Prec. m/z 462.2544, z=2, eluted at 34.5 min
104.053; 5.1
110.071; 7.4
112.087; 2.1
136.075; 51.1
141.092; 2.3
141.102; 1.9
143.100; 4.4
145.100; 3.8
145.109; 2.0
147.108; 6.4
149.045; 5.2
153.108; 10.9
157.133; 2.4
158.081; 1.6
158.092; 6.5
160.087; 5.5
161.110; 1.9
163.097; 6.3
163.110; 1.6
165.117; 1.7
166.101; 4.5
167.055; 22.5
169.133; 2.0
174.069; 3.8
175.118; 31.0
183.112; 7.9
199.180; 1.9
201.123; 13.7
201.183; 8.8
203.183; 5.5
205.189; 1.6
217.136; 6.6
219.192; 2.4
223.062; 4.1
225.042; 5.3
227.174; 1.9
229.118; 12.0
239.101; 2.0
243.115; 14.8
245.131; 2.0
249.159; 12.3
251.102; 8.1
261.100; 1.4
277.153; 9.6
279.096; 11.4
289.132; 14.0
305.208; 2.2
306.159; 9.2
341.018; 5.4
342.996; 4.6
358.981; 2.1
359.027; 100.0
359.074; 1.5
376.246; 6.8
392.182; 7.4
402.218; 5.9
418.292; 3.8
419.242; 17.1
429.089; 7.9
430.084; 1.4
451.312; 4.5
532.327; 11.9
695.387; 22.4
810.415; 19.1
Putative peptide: IDYIIMR, 50% or IDYILMR, 50%
Leucine and isoleucine cannot be told apart here.
Neutral mass: 922.494 Da
Peaks accounted for, assuming the first: 175.12 y1 | 306.16 y2 | 419.24 y3 | 532.33 y4 | 695.39 y5 | 810.42 y6 | 229.12 b2 | 392.18 b3 | 158.09 y1-NH3 | 289.13 y2-NH3 | 402.22 y3-NH3 | 201.12 a2 | 104.05 Imm-M | 112.09 Imm-R-NH3 | 136.08 Imm-Y

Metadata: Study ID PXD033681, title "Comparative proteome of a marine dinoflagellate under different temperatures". The material is from Prorocentrum donghaiense. Trizol protein extraction, reduction/alkylation, trypsin digestion, C18 desalting, iTRAQ 8-plex labelling, high-pH reversed-phase fractionation, nano-LC-MS/MS on a Q Exactive. The sample: material: cells; medium: K medium in filtered seawater (30 psu); itraq mix: 19, 22, 25 and 28 °C, two biological replicates each. Digestion protease: trypsin. Spectra from Q Exactive, fragmentation method HCD.